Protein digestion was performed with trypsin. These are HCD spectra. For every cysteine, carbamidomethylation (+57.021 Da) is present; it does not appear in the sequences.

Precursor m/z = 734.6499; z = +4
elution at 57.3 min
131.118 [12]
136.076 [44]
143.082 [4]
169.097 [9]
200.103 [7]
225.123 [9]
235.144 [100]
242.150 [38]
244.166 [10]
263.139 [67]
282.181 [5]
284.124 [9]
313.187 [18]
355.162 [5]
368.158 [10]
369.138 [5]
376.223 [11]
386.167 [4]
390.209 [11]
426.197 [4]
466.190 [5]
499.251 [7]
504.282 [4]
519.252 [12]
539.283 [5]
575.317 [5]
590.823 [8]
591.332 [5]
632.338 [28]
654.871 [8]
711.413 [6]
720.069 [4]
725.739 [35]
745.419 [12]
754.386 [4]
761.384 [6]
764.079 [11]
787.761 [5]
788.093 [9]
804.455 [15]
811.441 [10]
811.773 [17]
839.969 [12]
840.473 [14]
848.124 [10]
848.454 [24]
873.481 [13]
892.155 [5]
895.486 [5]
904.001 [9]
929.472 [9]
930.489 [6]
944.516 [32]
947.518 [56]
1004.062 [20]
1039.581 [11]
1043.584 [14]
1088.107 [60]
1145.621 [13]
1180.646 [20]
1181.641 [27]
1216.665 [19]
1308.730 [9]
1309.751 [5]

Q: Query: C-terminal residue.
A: R, arginine.

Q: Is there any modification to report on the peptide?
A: No modifications to list.

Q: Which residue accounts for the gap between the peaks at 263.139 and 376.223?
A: For a gap of 113.084, the match is leucine or isoleucine (L/I), with residue mass 113.084.

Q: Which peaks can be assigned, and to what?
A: 390.21 (y3), 519.25 (y4), 632.34 (y5), 745.42 (y6), 873.48 (y7), 944.52 (y8), 1043.58 (y9), 1180.65 (y10), 590.82 (y10++), 1308.73 (y11), 654.87 (y11++), 711.41 (y12++), 804.46 (y13++), 839.97 (y14++), 904.00 (y15++), 947.52 (y16++), 1004.06 (y17++), 1039.58 (y18++), 1088.11 (y19++), 725.74 (y19+++), 1145.62 (y20++), 764.08 (y20+++), 787.76 (y21+++), 1216.67 (y22++), 811.44 (y22+++), 263.14 (b2), 376.22 (b3), 504.28 (b4), 575.32 (b5), 761.38 (b7), 929.47 (b9), 895.49 (y15-NH3++), 235.14 (a2), 143.08 (internal AA), 169.10 (internal PA), 200.10 (internal QA), 242.15 (internal LQ), 282.18 (internal PAI), 284.12 (internal ADP), 313.19 (internal LQA), 355.16 (internal AADP), 386.17 (internal QAAD), 136.08 (imm. Y), 788.09 (y21+++ isotope), 811.77 (y22+++ isotope), 840.47 (y14++ isotope), 1181.64 (y10 isotope)

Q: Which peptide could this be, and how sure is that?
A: YVLQAADPAISQAWIKHVAQILESQR
Match probability: 0.99
Runners-up: nothing close

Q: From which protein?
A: Rho guanine nucleotide exchange factor 25 (ARHGEF25, Q86VW2), residues 444 to 469.

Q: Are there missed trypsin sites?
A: Uncut after K16; total 1.

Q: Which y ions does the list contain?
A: y3, y4, y5, y6, y7, y8, y9, y10, y11, y12, y13, y14, y15, y16, y17, y18, y19, y20, y21 and y22.

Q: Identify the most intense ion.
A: The ion a2 gives the peak at m/z 235.144; it corresponds to the first 2 residues (YV), charge 1+, minus CO.